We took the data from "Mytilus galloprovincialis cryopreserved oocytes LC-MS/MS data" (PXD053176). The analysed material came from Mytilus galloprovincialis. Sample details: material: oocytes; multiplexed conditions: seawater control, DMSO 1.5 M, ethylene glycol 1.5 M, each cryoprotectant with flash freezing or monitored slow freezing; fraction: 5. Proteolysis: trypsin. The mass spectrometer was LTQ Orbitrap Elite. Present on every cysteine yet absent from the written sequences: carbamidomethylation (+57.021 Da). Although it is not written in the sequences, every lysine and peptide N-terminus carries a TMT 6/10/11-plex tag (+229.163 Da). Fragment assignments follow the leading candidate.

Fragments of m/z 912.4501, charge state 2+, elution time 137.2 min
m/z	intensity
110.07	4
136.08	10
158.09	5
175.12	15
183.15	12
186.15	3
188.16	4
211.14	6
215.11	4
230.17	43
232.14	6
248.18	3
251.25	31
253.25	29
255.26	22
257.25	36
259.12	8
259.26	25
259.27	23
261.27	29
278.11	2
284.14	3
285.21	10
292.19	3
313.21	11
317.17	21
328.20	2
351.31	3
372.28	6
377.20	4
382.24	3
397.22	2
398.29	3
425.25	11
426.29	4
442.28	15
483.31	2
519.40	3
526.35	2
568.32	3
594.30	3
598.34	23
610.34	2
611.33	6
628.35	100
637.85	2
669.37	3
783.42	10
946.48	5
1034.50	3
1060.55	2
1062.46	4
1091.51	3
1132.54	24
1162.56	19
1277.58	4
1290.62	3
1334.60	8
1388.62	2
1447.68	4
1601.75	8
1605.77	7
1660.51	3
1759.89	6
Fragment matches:
136.08  immonium Y
158.09  y1-NH3+
175.12  y1+
215.11  y2-NH3+
230.17  intact tag
232.14  y2+
278.11  int GGY
328.20  y3-NH3+
377.20  b1+
397.22  int WPI
425.25  y4-NH3+
426.29  b2-CH4SO+
442.28  y4+
483.31  b3-CH4SO+
598.34  b4-CH4SO+
611.33  y5-NH3+
628.35  y5+
669.37  b5-CH4SO+
783.42  b7-CH4SO+
946.48  b8-CH4SO+
1034.50  y9+
1091.51  y10+
1132.54  b10-CH4SO+
1162.56  y11+
1277.58  y12+
1334.60  y13+
1447.68  y14+
Sequences that fit:
#1 M[+15.9949]LGDAGGYADWPIGR	0.99
Monoisotopic mass: 1822.8875 Da
Precursor error: -1.0 ppm
Intensity explained: 49%
Backbone bonds with an ion: 10 of 14
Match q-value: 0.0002
Protein: Arginine kinase (MGAL_10B039074, A0A8B6G3L2)
Position in protein: 210-224
Neutral mass: 1822.886 Da
Order not shown by the fragments: G7-D10, P12-I13